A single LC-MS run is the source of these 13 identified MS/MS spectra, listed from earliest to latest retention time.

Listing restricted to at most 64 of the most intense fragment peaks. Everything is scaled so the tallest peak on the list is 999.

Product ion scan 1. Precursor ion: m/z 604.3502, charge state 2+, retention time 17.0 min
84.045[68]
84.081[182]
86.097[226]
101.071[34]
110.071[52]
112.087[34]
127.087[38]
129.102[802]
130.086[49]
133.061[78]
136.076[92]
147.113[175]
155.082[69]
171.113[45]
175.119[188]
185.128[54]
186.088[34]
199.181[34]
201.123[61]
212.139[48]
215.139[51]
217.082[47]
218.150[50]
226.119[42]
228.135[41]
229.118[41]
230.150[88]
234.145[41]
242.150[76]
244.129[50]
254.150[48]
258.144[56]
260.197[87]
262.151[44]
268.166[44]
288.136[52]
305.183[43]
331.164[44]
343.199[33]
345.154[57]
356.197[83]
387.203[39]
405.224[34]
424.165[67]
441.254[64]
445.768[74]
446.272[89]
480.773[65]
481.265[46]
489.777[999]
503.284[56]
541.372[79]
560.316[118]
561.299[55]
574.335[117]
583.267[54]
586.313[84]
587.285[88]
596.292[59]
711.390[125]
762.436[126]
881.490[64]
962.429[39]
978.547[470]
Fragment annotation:
y1	175.119
y2	262.151
y4	446.272
y5	574.335
y6	711.390
y6++	356.197
y8	881.490
y8++	441.254
y9	978.547
y9++	489.777
b2	230.150
y9-H2O++	480.773
y9-NH3++	481.265
b2-H2O	212.139
internal PG-CO	127.087
internal PG	155.082
internal GL	171.113
internal AI	185.128
internal IS	201.123
internal PGL	268.166
internal PGLH	405.224
immonium Q-NH3	84.045
immonium K-NH3	84.081
immonium L/I	86.097
immonium Q	101.071
immonium H	110.071
immonium R-NH3	112.087
Match: TKPGLHQAISR
Certainty: 0.99
Runners-up: none
Molecular formula: C52H90N18O15; Calculated monoisotopic mass: 1206.6833 Da; Precursor mass error: +2.1 ppm; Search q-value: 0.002

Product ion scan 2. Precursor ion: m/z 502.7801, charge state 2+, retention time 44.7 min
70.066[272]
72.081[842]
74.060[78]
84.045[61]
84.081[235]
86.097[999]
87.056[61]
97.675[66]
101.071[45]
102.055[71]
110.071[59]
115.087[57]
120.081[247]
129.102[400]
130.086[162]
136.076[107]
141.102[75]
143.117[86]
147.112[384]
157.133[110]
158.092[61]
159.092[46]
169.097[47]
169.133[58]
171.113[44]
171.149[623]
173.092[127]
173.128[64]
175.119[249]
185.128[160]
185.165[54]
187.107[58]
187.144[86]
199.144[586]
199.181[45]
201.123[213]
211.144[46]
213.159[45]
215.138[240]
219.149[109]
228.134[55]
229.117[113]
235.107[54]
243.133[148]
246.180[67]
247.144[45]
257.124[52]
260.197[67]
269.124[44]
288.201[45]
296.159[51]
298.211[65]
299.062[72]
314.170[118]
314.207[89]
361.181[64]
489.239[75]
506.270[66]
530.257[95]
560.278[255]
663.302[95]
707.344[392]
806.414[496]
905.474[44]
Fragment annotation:
y1	175.119
y3	361.181
y4	489.239
y5	560.278
y6	707.344
y7	806.414
y8	905.474
b2	199.144
b3	298.211
y1-NH3	158.092
a2	171.149
internal AQG	257.124
immonium V	72.081
immonium E-H2O	84.045
immonium Q	101.071
immonium E	102.055
immonium F	120.081
Match: VVVFAQGER
Certainty: 0.99
Runners-up: none
Molecular formula: C45H73N13O13; Calculated monoisotopic mass: 1003.5451 Da; Precursor mass error: +0.6 ppm; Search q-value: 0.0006

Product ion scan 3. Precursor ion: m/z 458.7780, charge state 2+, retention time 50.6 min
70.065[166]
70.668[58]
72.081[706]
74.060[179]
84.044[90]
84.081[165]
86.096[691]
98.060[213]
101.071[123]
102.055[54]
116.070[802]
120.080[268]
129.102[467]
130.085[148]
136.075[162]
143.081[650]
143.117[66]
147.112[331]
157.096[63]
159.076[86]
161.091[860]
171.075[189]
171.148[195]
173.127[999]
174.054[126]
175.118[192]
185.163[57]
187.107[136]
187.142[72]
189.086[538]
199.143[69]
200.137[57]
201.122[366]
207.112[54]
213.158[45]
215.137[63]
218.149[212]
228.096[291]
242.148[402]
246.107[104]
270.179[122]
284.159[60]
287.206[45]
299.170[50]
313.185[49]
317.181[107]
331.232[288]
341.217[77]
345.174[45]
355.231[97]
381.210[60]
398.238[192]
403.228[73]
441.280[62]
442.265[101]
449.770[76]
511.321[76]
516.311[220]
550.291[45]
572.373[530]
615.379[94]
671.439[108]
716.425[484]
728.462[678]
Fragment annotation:
y1	175.118
y3	403.228
y4	516.311
y5	615.379
y6	716.425
b2	201.122
b3-H2O	284.159
a1	74.060
a2	173.127
prec-H2O++	449.770
immonium V	72.081
immonium E-H2O	84.044
immonium L/I	86.096
immonium E	102.055
Match: TVTVLVER
Certainty: 0.98
Runners-up: none
Molecular formula: C40H73N11O13; Calculated monoisotopic mass: 915.5389 Da; Precursor mass error: +2.7 ppm; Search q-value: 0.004; Protein's organism: Homo sapiens

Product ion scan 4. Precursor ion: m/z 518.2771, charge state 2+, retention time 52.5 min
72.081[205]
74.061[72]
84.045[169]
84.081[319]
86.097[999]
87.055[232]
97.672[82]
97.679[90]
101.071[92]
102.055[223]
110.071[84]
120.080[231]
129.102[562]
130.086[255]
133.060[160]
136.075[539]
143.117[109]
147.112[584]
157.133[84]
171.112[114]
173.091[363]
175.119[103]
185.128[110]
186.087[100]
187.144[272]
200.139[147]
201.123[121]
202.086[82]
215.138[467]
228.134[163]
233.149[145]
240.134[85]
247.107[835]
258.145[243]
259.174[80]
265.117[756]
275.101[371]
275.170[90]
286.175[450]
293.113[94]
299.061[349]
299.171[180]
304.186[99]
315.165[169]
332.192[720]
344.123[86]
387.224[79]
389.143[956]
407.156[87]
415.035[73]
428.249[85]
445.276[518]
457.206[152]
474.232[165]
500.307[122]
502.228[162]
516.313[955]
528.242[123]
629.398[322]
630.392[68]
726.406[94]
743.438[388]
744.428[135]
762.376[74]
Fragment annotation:
y1	147.112
y2	275.170
y3	332.192
y4	445.276
y5	516.313
y6	629.398
y7	743.438
b2	293.113
b3	407.156
y1-H2O	129.102
y1-NH3	130.086
y2-NH3	258.145
y3-NH3	315.165
y4-NH3	428.249
y7-NH3	726.406
b2-H2O	275.101
b3-H2O	389.143
b4-H2O	502.228
a1	102.055
a2	265.117
internal LG-CO	143.117
internal LA-CO	157.133
internal LG	171.112
internal LA	185.128
internal GQ	186.087
internal NL-CO	200.139
internal NL	228.134
internal NLA	299.171
immonium E-H2O	84.045
immonium K-NH3	84.081
immonium L/I	86.097
immonium N	87.055
immonium Q	101.071
immonium Y	136.075
Match: EYNLALGQK
Certainty: 0.99
Runners-up: none
Molecular formula: C46H74N12O15; Calculated monoisotopic mass: 1034.5397 Da; Precursor mass error: -0.0 ppm; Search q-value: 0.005

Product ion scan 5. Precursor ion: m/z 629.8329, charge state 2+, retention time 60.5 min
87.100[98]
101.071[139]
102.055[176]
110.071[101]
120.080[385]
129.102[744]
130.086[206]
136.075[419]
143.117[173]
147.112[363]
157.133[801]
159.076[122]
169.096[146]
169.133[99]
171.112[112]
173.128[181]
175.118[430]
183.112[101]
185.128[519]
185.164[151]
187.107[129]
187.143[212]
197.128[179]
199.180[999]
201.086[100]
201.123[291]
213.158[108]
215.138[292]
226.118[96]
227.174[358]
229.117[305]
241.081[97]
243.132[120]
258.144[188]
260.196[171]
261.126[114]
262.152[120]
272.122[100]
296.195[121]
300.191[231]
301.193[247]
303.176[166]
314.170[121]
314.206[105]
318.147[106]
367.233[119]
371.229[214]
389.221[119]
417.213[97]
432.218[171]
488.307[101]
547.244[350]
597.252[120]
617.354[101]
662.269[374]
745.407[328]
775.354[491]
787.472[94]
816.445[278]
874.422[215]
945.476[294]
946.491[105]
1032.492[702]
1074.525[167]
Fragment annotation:
y1	147.112
y2	260.196
y4	488.307
y5	617.354
y7	745.407
y8	816.445
y10	1074.525
b2	185.128
b3	314.170
y1-H2O	129.102
y1-NH3	130.086
y3-H2O	371.229
a2	157.133
immonium E	102.055
Match: ALEEAGAEVELK
Certainty: 0.99
Runners-up: none
Molecular formula: C54H91N13O21; Calculated monoisotopic mass: 1257.6452 Da; Precursor mass error: +4.8 ppm; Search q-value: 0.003

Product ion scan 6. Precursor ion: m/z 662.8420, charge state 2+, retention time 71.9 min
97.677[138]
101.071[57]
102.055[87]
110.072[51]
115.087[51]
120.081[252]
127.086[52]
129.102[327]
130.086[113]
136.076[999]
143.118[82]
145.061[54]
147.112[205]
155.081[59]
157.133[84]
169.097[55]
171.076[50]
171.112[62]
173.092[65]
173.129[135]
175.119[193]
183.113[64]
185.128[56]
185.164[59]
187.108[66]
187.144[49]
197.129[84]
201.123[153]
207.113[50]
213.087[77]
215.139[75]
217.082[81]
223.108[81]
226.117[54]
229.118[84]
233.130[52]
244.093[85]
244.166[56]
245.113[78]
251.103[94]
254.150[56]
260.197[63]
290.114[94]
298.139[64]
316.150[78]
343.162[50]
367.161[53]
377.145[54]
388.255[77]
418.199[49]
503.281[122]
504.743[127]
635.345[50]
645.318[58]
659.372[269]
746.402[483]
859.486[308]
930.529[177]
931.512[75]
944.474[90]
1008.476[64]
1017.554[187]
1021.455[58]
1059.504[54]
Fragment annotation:
y1	147.112
y2	260.197
y3	388.255
y4	503.281
y6	659.372
y7	746.402
y8	859.486
y9	930.529
y10	1017.554
b2	145.061
y1-H2O	129.102
y1-NH3	130.086
b3-H2O	290.114
b4-H2O	377.145
internal AL-CO	157.133
internal LS-CO	173.129
internal LS-H2O	183.113
internal AL	185.128
internal LS	201.123
internal SY-CO	223.108
internal DQ	244.093
internal SY	251.103
internal VDQ	343.162
immonium Q	101.071
immonium Y	136.076
Match: GSYSALSGVDQLK
Certainty: 0.99
Runners-up: none
Molecular formula: C57H93N15O21; Calculated monoisotopic mass: 1323.6670 Da; Precursor mass error: +1.8 ppm; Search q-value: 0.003

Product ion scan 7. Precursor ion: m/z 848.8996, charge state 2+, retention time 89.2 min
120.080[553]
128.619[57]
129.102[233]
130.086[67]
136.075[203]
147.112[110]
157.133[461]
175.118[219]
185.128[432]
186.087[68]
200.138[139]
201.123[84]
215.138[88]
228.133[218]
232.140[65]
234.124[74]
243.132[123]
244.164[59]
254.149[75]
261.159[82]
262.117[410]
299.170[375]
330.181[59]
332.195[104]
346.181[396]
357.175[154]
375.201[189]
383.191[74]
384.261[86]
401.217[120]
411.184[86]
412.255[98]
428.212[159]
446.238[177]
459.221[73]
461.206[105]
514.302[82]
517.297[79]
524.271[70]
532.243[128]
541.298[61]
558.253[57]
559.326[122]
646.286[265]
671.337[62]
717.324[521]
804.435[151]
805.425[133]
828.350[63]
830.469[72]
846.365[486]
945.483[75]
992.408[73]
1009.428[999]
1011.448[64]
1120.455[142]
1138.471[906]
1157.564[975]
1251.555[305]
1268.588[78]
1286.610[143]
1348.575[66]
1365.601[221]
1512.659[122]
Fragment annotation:
y1	175.118
y2	232.140
y3	346.181
y4	461.206
y5	532.243
y6	646.286
y7	717.324
y8	846.365
y9	1009.428
y10	1138.471
y11	1251.555
y12	1365.601
y13	1512.659
b2	185.128
b3	332.195
b4	446.238
b5	559.326
y8-H2O	828.350
y9-NH3	992.408
y10-H2O	1120.455
y12-NH3	1348.575
b6-NH3	671.337
a2	157.133
internal AN	186.087
internal NL-CO	200.138
internal LE-CO	215.138
internal NL	228.133
internal FN-CO	234.124
internal LE	243.132
internal IF	261.159
internal FN	262.117
internal NLE	357.175
internal IFN	375.201
immonium F	120.080
immonium Y	136.075
Match: AIFNLEYEANADNGR
Certainty: 0.99
Runners-up: none
Molecular formula: C73H109N21O26; Calculated monoisotopic mass: 1695.7853 Da; Precursor mass error: -0.4 ppm; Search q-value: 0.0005

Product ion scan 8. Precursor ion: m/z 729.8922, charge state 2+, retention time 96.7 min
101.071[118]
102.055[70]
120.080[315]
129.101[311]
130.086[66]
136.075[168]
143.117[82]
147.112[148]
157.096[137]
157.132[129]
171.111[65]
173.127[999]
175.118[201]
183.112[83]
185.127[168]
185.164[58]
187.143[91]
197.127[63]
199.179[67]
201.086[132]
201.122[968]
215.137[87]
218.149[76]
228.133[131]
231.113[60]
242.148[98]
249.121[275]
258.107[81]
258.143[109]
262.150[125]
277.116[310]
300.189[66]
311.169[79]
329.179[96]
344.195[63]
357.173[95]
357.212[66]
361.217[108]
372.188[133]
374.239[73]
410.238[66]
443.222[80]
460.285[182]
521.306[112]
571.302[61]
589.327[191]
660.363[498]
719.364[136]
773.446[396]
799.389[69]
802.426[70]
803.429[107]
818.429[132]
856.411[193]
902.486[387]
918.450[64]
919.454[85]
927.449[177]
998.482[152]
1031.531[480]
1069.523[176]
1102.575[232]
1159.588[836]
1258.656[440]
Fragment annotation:
y1	175.118
y2	262.150
y3	361.217
y4	460.285
y5	589.327
y6	660.363
y7	773.446
y8	902.486
y9	1031.531
y10	1102.575
y11	1159.588
y12	1258.656
b2	201.122
b3	300.189
b4	357.212
y3-NH3	344.195
b2-H2O	183.112
b5-H2O	410.238
a2	173.127
internal VG-CO	129.101
internal VG	157.096
internal IA-CO	157.132
internal IA	185.127
internal AE	201.086
internal VGA	228.133
internal GAE	258.107
internal VGAE	357.173
immonium E	102.055
Match: TVVGAEEIAEVVSR
Certainty: 0.99
Runners-up: none
Molecular formula: C62H107N17O23; Calculated monoisotopic mass: 1457.7726 Da; Precursor mass error: -1.9 ppm; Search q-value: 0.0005

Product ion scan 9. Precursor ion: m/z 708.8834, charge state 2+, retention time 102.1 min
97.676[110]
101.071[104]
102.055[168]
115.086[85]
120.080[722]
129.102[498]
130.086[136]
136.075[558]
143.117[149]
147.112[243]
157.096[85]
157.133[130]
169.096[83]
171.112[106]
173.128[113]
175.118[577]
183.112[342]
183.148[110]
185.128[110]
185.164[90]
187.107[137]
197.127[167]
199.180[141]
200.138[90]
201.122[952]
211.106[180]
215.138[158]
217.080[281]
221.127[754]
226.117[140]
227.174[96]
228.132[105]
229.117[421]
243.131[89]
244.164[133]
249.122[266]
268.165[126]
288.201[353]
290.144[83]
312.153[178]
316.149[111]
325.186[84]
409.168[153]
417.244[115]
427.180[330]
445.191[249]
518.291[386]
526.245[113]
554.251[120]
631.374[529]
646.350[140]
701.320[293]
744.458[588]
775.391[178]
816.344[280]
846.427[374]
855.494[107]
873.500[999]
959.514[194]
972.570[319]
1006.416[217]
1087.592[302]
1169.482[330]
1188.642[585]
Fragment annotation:
y1	175.118
y2	288.201
y3	417.244
y4	518.291
y5	631.374
y6	744.458
y7	873.500
y8	972.570
y9	1087.592
y10	1188.642
b2	229.117
b4	445.191
y7-H2O	855.494
b2-H2O	211.106
b3-H2O	312.153
b4-H2O	427.180
b5-H2O	526.245
a1	102.055
a2	201.122
internal LT-H2O	197.127
internal LL-CO	199.180
internal LT	215.138
internal TD	217.080
internal LL	227.174
internal EL	243.131
internal VTD	316.149
Match: EVTDVELLTEIR
Certainty: 0.99
Runners-up: none
Molecular formula: C61H105N15O23; Calculated monoisotopic mass: 1415.7508 Da; Precursor mass error: +1.0 ppm; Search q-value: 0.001

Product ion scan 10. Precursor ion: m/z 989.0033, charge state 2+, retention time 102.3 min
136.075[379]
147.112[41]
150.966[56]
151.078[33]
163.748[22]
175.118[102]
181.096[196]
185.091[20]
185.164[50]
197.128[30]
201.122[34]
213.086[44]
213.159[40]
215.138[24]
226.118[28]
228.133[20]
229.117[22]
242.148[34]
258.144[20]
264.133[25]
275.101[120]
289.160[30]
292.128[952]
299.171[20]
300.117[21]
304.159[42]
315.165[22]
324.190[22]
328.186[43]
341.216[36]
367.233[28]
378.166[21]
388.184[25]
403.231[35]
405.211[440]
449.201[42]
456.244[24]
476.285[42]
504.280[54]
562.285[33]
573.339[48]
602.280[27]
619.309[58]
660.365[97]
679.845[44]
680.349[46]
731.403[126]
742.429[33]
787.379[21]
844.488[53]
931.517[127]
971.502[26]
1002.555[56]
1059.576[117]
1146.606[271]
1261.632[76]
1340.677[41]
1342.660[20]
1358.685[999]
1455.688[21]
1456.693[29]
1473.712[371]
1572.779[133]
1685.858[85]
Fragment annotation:
y1	175.118
y2	304.159
y3	403.231
y5	573.339
y6	660.365
y7	731.403
y8	844.488
y9	931.517
y10	1002.555
y11	1059.576
y12	1146.606
y13	1261.632
y14	1358.685
y14++	679.845
y15	1473.712
y16	1572.779
y17	1685.858
b2	292.128
b3	405.211
b4	504.280
b5	619.309
y14-H2O	1340.677
y15-NH3	1456.693
b2-NH3	275.101
b3-NH3	388.184
b5-NH3	602.280
a2	264.133
a4	476.285
internal DP-CO	185.091
internal LV-CO	185.164
internal SL	201.122
internal DP	213.086
internal LV	213.159
internal VE	229.117
internal QL	242.148
internal SGL	258.144
internal PDS	300.117
internal LVD	328.186
internal QLV	341.216
internal QLVD	456.244
immonium Y	136.075
y14++ 13C	680.349
Match: YQLVDPDSGASLASGLVER
Certainty: 0.99
Runners-up: none
Molecular formula: C85H137N23O31; Calculated monoisotopic mass: 1975.9851 Da; Precursor mass error: +3.5 ppm; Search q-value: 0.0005

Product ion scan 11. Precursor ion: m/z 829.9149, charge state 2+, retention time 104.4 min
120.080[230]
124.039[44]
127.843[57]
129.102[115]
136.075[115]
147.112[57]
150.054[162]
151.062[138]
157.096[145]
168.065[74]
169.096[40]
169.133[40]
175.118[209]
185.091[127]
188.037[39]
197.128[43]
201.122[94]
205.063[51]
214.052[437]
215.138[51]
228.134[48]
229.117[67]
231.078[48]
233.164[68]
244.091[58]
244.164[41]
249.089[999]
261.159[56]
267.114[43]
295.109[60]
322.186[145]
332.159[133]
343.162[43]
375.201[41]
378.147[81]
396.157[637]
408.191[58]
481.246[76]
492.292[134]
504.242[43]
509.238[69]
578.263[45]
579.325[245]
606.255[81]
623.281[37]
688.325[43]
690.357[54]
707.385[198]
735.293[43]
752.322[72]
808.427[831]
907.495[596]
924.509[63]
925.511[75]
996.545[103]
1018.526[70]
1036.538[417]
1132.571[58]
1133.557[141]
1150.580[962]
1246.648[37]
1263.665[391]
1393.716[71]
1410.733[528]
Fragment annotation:
y1	175.118
y2	322.186
y4	492.292
y5	579.325
y6	707.385
y7	808.427
y8	907.495
y9	1036.538
y10	1150.580
y11	1263.665
y12	1410.733
b2	249.089
b3	396.157
b4	509.238
b5	623.281
b6	752.322
y6-NH3	690.357
y9-H2O	1018.526
y10-H2O	1132.571
y10-NH3	1133.557
y11-NH3	1246.648
y12-NH3	1393.716
b2-CH4SO	185.091
b2-H2O	231.078
b3-CH4SO	332.159
b3-H2O	378.147
b5-NH3	606.255
b6-CH4SO	688.325
b6-NH3	735.293
a4	481.246
internal VT	201.122
internal LN	228.134
internal EV	229.117
internal FL-CO	233.164
internal NE	244.091
internal FL	261.159
internal M(ox)F-CO	267.114
internal M(ox)F	295.109
internal NEV	343.162
internal FLN	375.201
internal M(ox)FL	408.191
internal FLNE	504.242
immonium F	120.080
Match: TM(ox)FLNEVTQSGIFR
Certainty: 0.99
Runners-up: none
Molecular formula: C73H115N19O23S; Calculated monoisotopic mass: 1657.8134 Da; Precursor mass error: +1.1 ppm; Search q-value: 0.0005

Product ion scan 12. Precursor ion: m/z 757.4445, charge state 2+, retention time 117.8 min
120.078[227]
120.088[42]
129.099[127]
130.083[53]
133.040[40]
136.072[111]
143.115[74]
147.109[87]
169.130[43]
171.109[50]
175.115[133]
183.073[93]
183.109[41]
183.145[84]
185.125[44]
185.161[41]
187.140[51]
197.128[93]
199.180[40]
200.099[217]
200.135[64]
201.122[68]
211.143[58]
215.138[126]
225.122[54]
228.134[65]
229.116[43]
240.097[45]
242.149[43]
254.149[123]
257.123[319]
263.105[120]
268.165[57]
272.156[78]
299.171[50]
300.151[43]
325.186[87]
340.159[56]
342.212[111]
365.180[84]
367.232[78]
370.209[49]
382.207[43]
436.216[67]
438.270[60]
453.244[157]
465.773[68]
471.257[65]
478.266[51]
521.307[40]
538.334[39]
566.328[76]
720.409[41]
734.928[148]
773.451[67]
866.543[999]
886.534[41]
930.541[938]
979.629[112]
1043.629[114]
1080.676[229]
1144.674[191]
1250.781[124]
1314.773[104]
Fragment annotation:
y6	720.409
y8	930.541
y8++	465.773
y9	1043.629
y10	1144.674
y12	1314.773
b2	200.099
b3	257.123
b4	370.209
b5	471.257
y8-CH4SO	866.543
y9-CH4SO	979.629
y10-CH4SO	1080.676
y12-CH4SO	1250.781
b3-NH3	240.097
b5-H2O	453.244
b6-H2O	566.328
a4	342.212
internal QGL	299.171
Match: AQGLTIPILM(ox)LTAR
Certainty: 0.90
Runners-up: none
Molecular formula: C67H120N18O19S; Calculated monoisotopic mass: 1512.8698 Da; Precursor mass error: +3.1 ppm; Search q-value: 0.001

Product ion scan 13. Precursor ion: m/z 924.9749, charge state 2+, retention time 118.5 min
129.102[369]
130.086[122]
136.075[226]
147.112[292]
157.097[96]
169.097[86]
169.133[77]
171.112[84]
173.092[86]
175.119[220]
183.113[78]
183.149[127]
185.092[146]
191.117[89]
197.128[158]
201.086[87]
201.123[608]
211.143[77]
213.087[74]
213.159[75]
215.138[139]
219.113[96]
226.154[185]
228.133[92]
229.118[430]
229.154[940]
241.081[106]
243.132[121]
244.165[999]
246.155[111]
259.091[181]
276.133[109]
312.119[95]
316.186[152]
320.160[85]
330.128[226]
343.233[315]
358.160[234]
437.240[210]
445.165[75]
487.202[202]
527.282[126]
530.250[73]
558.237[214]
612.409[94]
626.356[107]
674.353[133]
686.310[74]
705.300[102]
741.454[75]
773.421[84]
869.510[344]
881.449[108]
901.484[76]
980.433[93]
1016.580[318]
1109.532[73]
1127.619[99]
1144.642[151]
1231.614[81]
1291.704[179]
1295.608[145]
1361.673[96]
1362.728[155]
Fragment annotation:
y1	147.112
y2	244.165
y3	343.233
y6	612.409
y7	741.454
y9	869.510
y10	1016.580
y11	1144.642
y12	1291.704
y13	1362.728
b2	229.118
b3	358.160
b4	487.202
b5	558.237
b6	705.300
b8	980.433
y1-H2O	129.102
y1-NH3	130.086
y2-H2O	226.154
y11-NH3	1127.619
a2	201.123
internal VP-CO	169.133
internal GL	171.112
internal EA-CO	173.092
internal AF-CO	191.117
internal VP	197.128
internal EA	201.086
internal LV	213.159
internal LE-CO	215.138
internal AF	219.113
internal EE-H2O	241.081
internal LE	243.132
internal EE	259.091
internal FQ	276.133
internal EEA-H2O	312.119
internal EEA	330.128
Match: DLEEAFQFGAEGLVVPK
Certainty: 0.99
Runners-up: none
Molecular formula: C85H129N19O27; Calculated monoisotopic mass: 1847.9305 Da; Precursor mass error: +2.5 ppm; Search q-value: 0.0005

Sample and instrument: The peptides come from proteins digested with trypsin. Which instrument and fragmentation? Q Exactive Plus and HCD.